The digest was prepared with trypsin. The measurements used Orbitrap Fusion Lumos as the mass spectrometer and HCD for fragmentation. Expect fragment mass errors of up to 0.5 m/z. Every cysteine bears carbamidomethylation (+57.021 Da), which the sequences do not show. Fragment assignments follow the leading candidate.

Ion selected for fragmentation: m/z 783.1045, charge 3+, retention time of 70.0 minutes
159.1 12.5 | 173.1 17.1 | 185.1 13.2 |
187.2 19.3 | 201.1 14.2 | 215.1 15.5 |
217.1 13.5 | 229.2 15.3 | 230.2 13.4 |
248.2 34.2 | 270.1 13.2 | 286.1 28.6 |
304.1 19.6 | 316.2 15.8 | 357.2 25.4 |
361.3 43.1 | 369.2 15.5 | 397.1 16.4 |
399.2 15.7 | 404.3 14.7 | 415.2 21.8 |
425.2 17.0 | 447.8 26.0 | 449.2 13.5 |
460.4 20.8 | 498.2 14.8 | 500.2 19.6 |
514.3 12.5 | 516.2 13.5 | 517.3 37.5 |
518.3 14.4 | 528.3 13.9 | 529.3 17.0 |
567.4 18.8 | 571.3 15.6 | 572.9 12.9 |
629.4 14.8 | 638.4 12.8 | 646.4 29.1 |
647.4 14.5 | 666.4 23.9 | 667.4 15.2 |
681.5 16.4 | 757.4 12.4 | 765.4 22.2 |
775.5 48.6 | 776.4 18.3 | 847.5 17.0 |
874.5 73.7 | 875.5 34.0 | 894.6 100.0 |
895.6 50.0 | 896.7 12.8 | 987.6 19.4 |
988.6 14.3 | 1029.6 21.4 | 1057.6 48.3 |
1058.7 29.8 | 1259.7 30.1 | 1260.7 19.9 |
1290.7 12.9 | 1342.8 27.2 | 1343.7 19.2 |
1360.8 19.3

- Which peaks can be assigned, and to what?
  248.2: y2 +TK, 361.3: y3 +L, 460.4: y4 +V, 517.3: y5 +G, 646.4: y6 +E, 775.5: y7 +E, 874.5: y8 +V, 987.6: y9 +L, 1290.7: y12 +SDT, 201.1: b2 +SL, 357.2: b3 +R, 567.4: b5 +PL, 666.4: b6 +V, 894.6: b8 +DL, 447.8: b8++, 1057.6: b9 +Y, 529.3: b9++, 572.9: b10++ +S, 1259.7: b11 +D, 1360.8: b12 +T, 629.4: y6-NH3, 757.4: y7-H2O, 173.1: a2, 1029.6: a9, 518.3: y5 isotope, 647.4: y6 isotope, 776.4: y7 isotope, 875.5: y8 isotope, 895.6: b8 isotope, 988.6: y9 isotope, 1058.7: b9 isotope, 1260.7: b11 isotope

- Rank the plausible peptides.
  SLRPLVDLYSDTLVEEGVLTK, near certain

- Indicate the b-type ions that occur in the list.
  b2, b3, b5, b6, b8, b9, b10, b11 and b12.